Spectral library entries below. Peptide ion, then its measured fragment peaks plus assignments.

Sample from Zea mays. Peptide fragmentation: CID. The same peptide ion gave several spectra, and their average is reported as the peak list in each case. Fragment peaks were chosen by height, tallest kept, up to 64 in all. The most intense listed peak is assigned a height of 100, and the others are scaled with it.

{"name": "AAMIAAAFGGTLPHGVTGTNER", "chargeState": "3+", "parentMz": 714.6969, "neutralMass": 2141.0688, "mz": [274.12, 345.15, 359.21, 413.22, 416.19, 430.24, 459.23, 484.25, 487.22, 525.25, 529.27, 534.26, 576.27, 600.31, 669.83, 670.33, 677.31, 698.34, 771.88, 807.39, 833.40, 842.91, 869.43, 878.43, 934.97, 1000.49, 1067.51], "intensity": [22, 11, 8, 6, 10, 8, 7, 7, 11, 7, 21, 17, 9, 14, 11, 12, 15, 49, 62, 57, 20, 73, 7, 100, 26, 8, 39], "annotation": ["b(3)", "", "", "", "", "", "", "", "", "y(10)-H2O^2", "b(6)", "y(10)^2", "y(5)", "b(7)", "y(13)^2", "y(13)^2 isotope", "y(6)", "y(14)^2", "y(15)^2", "y(16)^2", "y(8)", "y(17)^2", "y(18)-H2O^2", "y(18)^2", "y(19)^2", "y(20)^2", "y(10)"]}
ID confidence: confident

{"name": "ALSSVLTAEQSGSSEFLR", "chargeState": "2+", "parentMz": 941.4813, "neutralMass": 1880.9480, "mz": [401.21, 430.26, 435.26, 440.25, 455.22, 458.26, 514.26, 514.28, 525.32, 541.28, 543.34, 553.33, 571.34, 572.34, 594.32, 613.33, 651.34, 652.33, 653.34, 654.37, 655.38, 657.34, 658.35, 672.38, 704.34, 713.34, 725.41, 738.37, 739.37, 743.42, 749.24, 762.37, 782.38, 795.38, 819.93, 842.41, 845.35, 849.91, 855.45, 872.46, 875.98, 882.42, 884.44, 890.49, 893.94, 923.44, 932.00, 932.41, 932.46, 933.48, 943.43, 976.48, 1000.51, 1001.51, 1010.47, 1068.05, 1069.55, 1139.52, 1210.56, 1211.55, 1311.61, 1313.60, 1424.69, 1425.68], "intensity": [14, 22, 16, 54, 16, 59, 19, 15, 17, 26, 21, 23, 44, 37, 19, 16, 26, 15, 13, 21, 17, 20, 20, 34, 16, 15, 50, 23, 27, 61, 30, 14, 33, 76, 30, 17, 13, 17, 19, 21, 16, 100, 16, 15, 16, 17, 32, 14, 48, 52, 49, 17, 18, 27, 68, 15, 14, 82, 34, 47, 42, 15, 34, 53], "annotation": ["", "a(5)", "y(3)", "b(5)-H2O", "", "b(5)", "", "", "", "", "a(6)", "b(6)-H2O", "b(6)", "", "", "", "y(5)", "", "", "b(7)-H2O", "b(7)-H2O isotope", "", "", "b(7)", "y(13)-NH3^2", "", "b(8)-H2O", "y(6)", "", "b(8)", "", "y(14)^2", "", "y(7)", "", "", "", "", "", "b(9)", "", "y(8)", "", "", "", "", "", "", "parent-H2O^2", "", "", "", "b(10)", "", "y(9)", "", "b(11)-H2O", "y(10)", "y(11)", "y(11) isotope", "y(12)", "", "y(13)", "y(13) isotope"]}
ID confidence: confident

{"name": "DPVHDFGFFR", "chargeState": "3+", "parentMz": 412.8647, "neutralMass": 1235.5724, "mz": [305.15, 322.18, 362.14, 449.21, 452.22, 459.19, 463.21, 469.25, 481.22, 487.19, 512.75, 526.27, 564.23, 635.28, 653.29, 663.27, 673.34, 691.27, 788.36, 925.42, 1024.48], "intensity": [12, 39, 8, 19, 9, 8, 39, 43, 7, 13, 10, 100, 12, 5, 8, 8, 57, 12, 72, 14, 6], "annotation": ["y(2)-NH3", "y(2)", "", "b(4)", "y(3)-NH3", "", "y(7)^2", "y(3)", "", "", "y(8)^2", "y(4)", "b(5)", "", "PVHDFG internal", "", "y(5)", "", "y(6)", "y(7)", "y(8)"]}
ID confidence: confident